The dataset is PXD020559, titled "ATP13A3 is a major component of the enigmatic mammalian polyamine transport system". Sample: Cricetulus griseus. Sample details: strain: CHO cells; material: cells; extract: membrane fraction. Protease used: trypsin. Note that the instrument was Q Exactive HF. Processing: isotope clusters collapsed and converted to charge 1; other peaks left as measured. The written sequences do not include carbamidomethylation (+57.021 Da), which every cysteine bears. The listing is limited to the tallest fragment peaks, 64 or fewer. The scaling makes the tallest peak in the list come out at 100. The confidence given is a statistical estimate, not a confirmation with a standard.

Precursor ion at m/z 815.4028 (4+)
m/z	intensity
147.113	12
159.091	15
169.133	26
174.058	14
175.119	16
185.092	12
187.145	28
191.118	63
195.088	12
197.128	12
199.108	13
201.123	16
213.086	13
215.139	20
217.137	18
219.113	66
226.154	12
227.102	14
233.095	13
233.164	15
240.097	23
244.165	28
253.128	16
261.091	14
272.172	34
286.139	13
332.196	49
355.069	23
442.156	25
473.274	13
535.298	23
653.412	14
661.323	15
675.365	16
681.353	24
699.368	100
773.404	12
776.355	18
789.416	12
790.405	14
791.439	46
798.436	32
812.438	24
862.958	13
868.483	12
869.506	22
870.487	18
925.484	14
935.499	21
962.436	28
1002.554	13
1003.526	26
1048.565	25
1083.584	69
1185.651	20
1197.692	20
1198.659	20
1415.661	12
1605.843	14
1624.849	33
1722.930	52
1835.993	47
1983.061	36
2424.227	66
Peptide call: AFLMEQDPDNDFLVTSHIHLHVPEGATPK
Conf.: secure
Modifications: none
Formula: C146H220N38O45S
Precursor mass error: +0.2 ppm
Explained intensity: 54%
Measured neutral mass: 3257.582 Da
Order not shown by the fragments: A1-F2, M4-D7, P8-D11, T15-I18, P23-E24, G25-T27
Annotated peaks: 147.11 is y(1), 169.13 is int VP-CO, 185.09 is int DP-CO, 191.12 is a(2), 197.13 is int VP, 199.11 is int TP, 201.12 is int VT, 213.09 is int DP, 219.11 is b(2), 226.15 is y(2)-H2O, 227.10 is int PE, 233.10 is int ME-CO, 244.17 is y(2), 261.09 is int ME, 332.20 is b(3), 442.16 is int DPDN, 473.27 is y(5), 681.35 is y(7)-H2O, 699.37 is y(7), 798.44 is y(8), 812.44 is y(15)(2+), 935.50 is y(9), 1048.57 is y(10), 1185.65 is y(11), 1605.84 is y(15)-H2O, 1722.93 is y(16), 1835.99 is y(17), 1983.06 is y(18), 2424.23 is y(22)